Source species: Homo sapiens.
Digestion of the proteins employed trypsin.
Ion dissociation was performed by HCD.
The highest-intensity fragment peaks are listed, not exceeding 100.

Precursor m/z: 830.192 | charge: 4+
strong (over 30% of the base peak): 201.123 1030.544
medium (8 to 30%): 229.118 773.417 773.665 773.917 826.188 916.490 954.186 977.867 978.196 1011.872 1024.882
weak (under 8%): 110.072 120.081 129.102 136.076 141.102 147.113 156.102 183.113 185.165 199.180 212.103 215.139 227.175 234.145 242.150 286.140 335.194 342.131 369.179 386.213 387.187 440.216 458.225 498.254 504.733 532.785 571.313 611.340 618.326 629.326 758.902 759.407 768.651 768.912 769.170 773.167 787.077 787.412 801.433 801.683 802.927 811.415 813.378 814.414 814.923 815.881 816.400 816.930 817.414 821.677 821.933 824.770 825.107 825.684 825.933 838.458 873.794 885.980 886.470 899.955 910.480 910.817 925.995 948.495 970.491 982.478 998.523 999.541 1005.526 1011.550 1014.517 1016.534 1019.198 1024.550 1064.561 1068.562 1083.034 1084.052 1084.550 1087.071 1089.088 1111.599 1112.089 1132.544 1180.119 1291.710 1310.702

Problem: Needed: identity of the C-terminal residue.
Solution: K, lysine.

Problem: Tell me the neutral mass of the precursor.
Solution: Take the m/z, subtract 1.00728, multiply what remains by 4, and you get 3316.739 Da.

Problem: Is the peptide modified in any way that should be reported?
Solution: No, none.

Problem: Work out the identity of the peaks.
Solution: 110.072 is immonium H, 120.081 is immonium F, 129.102 is y1-H2O, 136.076 is immonium Y, 147.113 is y1, 199.180 is internal-LL-CO, 201.123 is a2, 227.175 is internal-LL, 229.118 is b2, 234.145 is y2, 242.150 is internal-IQ, 286.140 is b3, 335.194 is y3, 369.179 is b4-H2O, 387.187 is b4, 440.216 is b5-H2O, 458.225 is b5, 498.254 is y4, 532.785 is y9++, 571.313 is b6, 611.340 is y5, 758.902 is y26++++, 773.167 is y27++++, 773.417 is y13-NH3++, 773.917 is y13-NH3++ iso1, 787.077 is y20+++, 787.412 is y20+++ iso1, 801.433 is y28++++, 801.683 is y28++++ iso1, 824.770 is y21+++, 825.107 is y21+++ iso1, 825.684 is prec-H2O++++, 825.933 is prec-NH3++++, 826.188 is prec-NH3++++ iso1, 838.458 is y7, 873.794 is y22+++, 885.980 is y15++, 916.490 is y23+++, 954.186 is y24+++, 977.867 is y25+++, 978.196 is y25+++ iso1, 999.541 is y17++, 1011.550 is y26+++, 1030.544 is y27+++, 1064.561 is y9, 1111.599 is y19++, 1180.119 is y20++, 1291.710 is y11

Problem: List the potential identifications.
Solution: DIGTAIQFLHSHNIAHRDVKPENLLYTSK
P(correct): 99%